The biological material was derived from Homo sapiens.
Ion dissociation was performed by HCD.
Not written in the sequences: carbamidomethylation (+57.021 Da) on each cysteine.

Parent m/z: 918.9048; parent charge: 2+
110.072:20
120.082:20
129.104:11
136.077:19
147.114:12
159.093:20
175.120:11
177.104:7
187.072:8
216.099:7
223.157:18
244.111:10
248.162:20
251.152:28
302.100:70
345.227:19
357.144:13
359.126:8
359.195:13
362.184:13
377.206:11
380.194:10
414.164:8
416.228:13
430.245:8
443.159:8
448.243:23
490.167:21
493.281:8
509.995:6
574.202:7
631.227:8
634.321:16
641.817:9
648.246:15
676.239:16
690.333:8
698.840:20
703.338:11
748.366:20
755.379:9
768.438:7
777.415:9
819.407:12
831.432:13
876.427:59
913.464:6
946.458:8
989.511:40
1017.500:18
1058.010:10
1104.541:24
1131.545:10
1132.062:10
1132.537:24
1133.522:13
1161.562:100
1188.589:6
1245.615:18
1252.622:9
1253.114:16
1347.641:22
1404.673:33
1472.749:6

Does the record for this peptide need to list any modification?
No, none to report.

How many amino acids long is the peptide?
Length: 17 residues.

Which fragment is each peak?
- 129.10: y1-H2O+
- 147.11: y1+
- 159.09: immonium W
- 187.07: b2+
- 244.11: internal GW
- 248.16: y2+
- 302.10: b3+
- 359.20: y3-H2O+
- 377.21: y3+
- 448.24: y4+
- 490.17: b5+
- 634.32: y5+
- 648.25: a6+
- 676.24: b6+
- 748.37: y6+
- 819.41: y7+
- 876.43: y8+
- 989.51: y9+
- 1104.54: y10+
- 1161.56: y11+
- 1347.64: y12+
- 1404.67: y13+

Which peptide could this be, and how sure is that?
* ADDMGWGDLGANWAETK [0.99]